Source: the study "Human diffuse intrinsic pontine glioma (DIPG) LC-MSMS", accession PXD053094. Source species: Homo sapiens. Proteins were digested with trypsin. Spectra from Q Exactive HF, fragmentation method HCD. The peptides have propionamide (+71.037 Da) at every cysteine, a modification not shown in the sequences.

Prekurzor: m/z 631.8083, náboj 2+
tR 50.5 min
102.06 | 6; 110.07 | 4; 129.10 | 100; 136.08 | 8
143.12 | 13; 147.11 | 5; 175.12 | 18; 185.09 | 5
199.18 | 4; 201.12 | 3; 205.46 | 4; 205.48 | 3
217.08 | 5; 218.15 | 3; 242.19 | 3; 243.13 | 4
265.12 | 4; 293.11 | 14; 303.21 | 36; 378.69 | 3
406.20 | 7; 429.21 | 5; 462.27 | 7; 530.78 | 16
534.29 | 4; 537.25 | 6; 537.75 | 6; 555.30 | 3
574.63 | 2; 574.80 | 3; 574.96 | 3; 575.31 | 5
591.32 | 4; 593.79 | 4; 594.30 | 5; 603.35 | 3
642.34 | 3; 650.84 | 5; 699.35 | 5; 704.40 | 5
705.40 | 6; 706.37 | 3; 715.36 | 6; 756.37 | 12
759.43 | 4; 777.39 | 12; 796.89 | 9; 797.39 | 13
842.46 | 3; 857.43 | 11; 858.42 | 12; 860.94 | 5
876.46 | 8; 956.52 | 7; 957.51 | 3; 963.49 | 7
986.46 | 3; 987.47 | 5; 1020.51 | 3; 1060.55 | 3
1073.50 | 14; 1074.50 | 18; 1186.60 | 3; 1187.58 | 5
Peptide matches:
1. DSPSVCSNLAAK - 90%
Modifications: only the fixed ones | Explained intensity: 31% | Bonds covered: 7 of 11 | Source protein: Zinc finger CCCH domain-containing protein 7B (ZC3H7B, Q9UGR2) | Residues: 571-582 | Protein's organism: Homo sapiens | Order not fixed by the main ion series: D1-S2, S7-A10
Peak assignments:
m/z 129.10: y1-H2O
m/z 530.78: y10++
m/z 777.39: y7
m/z 876.46: y8
m/z 963.49: y9
m/z 147.11: y1
m/z 218.15: y2
m/z 201.12: y2-NH3
m/z 1060.55: y10
m/z 603.35: y6